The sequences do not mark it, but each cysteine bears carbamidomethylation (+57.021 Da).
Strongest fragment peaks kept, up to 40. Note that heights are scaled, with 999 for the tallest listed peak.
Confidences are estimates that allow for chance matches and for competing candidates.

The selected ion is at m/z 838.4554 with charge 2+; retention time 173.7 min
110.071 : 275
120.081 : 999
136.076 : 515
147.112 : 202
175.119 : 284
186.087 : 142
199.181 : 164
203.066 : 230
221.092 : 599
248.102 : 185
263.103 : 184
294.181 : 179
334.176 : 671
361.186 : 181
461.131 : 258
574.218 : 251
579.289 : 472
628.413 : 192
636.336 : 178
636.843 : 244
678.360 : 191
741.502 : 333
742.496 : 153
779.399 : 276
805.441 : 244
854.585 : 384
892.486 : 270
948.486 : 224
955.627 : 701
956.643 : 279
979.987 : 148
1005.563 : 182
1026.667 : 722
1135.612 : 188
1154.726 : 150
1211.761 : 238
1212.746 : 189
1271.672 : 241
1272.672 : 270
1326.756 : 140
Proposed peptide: SDFDGQATLLNLLLR
Assignment confidence: almost certain, 99%
Modifications: none | Molecular formula: C74H122N20O24 | Calculated mass: 1674.8941 Da | Cleavages seen: 10 of 14 | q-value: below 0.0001 | Order not shown by the fragments: S1-D2, N11-L14
Fragment matches:
immonium F	120.081
y1	175.119
b2	203.066
y5	628.413
y6	741.502
y7	854.585
y8	955.627
y9	1026.667
y10	1154.726
y11	1211.761
y12	1326.756

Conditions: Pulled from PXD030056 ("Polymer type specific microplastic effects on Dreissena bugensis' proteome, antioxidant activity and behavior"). The sample derives from Dreissena rostriformis bugensis. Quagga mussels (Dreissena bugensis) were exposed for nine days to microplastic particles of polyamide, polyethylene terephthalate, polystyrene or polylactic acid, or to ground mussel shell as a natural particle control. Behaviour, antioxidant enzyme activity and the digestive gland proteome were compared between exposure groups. The sample: material: digestive gland. Digest: trypsin. The measurements were made on Q Exactive HF-X.